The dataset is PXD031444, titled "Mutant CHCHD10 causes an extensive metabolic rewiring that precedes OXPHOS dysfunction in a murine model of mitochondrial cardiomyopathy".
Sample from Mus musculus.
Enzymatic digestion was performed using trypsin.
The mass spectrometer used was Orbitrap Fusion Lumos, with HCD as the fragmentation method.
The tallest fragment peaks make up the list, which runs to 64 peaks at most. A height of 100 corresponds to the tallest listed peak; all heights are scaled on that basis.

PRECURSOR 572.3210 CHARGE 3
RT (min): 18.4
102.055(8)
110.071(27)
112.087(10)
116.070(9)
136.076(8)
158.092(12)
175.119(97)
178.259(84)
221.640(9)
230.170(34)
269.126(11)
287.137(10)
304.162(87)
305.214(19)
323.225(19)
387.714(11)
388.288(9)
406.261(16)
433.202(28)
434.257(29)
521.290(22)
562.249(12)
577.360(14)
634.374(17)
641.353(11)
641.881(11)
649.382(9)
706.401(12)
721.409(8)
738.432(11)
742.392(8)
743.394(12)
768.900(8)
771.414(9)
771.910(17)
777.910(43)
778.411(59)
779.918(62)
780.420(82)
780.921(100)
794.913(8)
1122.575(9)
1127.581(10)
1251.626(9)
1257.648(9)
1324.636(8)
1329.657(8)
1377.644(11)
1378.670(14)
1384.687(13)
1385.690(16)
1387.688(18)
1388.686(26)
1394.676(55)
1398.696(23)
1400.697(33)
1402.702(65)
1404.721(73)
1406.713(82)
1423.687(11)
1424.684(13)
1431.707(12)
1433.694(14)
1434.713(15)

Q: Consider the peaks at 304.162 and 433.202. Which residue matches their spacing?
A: The step is 129.040; glutamate (E) has residue mass 129.043 and matches it.

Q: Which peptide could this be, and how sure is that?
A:
* [+304.2071]-ESLSK[+304.2071]EEER (0.99)

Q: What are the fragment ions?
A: 102.055 is Imm-E, 112.087 is Imm-R-NH3, 158.092 is y1-NH3, 175.119 is y1, 287.137 is y2-NH3, 304.162 is y2, 305.214 is tag ion, 406.261 is a1, 433.202 is y3, 434.257 is b1, 521.290 is b2, 562.249 is y4, 577.360 is b5^2+, 634.374 is b3, 641.353 is y8^2+, 641.881 is b6^2+, 649.382 is int(SK[+304.2071]E), 706.401 is b7^2+, 721.409 is b4

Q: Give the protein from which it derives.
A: Iron-sulfur clusters transporter ABCB7, mitochondrial (Abcb7, Q61102), residues 725 to 733.

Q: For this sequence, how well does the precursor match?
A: Compared with the calculated m/z (572.3204), the error amounts to +1.0 ppm.

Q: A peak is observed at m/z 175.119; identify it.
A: m/z 175.119 is identified as y1, representing the last residue (R), charge 1+.

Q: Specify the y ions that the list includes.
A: y1, y2, y3, y4 and y8.